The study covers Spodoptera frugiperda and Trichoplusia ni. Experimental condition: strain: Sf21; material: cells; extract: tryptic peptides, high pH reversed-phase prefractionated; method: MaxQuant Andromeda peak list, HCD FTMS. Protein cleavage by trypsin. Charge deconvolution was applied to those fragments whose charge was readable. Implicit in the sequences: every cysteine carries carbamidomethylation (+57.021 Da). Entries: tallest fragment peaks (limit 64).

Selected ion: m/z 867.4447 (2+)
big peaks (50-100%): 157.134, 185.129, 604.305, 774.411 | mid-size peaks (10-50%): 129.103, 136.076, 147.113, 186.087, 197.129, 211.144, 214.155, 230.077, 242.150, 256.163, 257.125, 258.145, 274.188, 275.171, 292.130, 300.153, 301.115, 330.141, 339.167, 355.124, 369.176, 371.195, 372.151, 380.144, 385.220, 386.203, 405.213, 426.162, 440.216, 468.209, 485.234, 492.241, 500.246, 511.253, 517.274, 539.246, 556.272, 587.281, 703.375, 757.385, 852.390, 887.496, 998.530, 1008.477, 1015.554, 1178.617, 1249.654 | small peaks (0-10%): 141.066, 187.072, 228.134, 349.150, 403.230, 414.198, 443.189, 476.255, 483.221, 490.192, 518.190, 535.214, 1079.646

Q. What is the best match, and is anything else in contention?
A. ALADNAYQIAVSNQQK (confident)

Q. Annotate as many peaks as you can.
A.
129.103	y1-18
136.076	imm Y
147.113	y1
157.134	a2
185.129	b2
186.087	internal NA
187.072	internal AD
214.155	internal QI-28
230.077	internal DN
242.150	internal QI
256.163	b3
257.125	internal QQ
258.145	y2-17
275.171	y2
292.130	internal YQ
301.115	internal ADN
330.141	internal SNQ
349.150	internal NAY
371.195	b4
372.151	internal ADNA
385.220	y3-18
386.203	y3-17
403.230	y3
405.213	internal YQI
414.198	internal LADN
468.209	b5-17
485.234	b5
500.246	y4-17
517.274	y4
539.246	b6-17
556.272	b6
587.281	y5-17
604.305	y5
703.375	y6
757.385	y7-17
774.411	y7
887.496	y8
998.530	y9-17
1015.554	y9
1178.617	y10
1249.654	y11

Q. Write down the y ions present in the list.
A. y1, y2, y3, y4, y5, y6, y7, y8, y9, y10 and y11.